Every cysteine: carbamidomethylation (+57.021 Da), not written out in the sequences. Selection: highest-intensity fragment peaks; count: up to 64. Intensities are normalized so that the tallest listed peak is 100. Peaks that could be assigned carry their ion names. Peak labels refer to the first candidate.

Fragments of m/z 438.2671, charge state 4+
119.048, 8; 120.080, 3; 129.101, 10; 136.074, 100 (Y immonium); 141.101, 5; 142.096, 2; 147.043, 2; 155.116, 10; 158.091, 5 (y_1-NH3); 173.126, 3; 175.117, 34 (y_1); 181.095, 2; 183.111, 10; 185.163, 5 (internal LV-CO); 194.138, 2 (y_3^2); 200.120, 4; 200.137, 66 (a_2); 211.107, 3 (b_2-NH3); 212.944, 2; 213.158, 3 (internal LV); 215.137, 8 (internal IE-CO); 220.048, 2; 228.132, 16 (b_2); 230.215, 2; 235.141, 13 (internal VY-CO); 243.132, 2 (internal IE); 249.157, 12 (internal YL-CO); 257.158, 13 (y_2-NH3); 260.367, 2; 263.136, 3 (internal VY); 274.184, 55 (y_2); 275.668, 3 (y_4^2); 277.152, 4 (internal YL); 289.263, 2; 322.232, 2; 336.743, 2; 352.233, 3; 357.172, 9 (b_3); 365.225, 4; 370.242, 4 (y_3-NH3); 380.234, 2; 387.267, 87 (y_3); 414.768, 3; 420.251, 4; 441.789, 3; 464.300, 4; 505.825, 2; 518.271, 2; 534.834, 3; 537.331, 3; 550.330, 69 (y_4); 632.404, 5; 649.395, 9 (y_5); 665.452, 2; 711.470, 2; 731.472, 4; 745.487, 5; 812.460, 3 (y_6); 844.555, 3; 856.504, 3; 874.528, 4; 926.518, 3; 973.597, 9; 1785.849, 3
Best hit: NIEIKKLVYVYLVR, secure
Mods: none
Calculated monoisotopic mass: 1749.0553 Da
Share of listed intensity explained: 78%
Protein's organism: Homo sapiens
Observed mass: 1749.039 Da
Order taken from the database: N1-I2, I4-V8

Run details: Material from Homo sapiens was analysed. The protease here was trypsin. Fragmentation was done with HCD.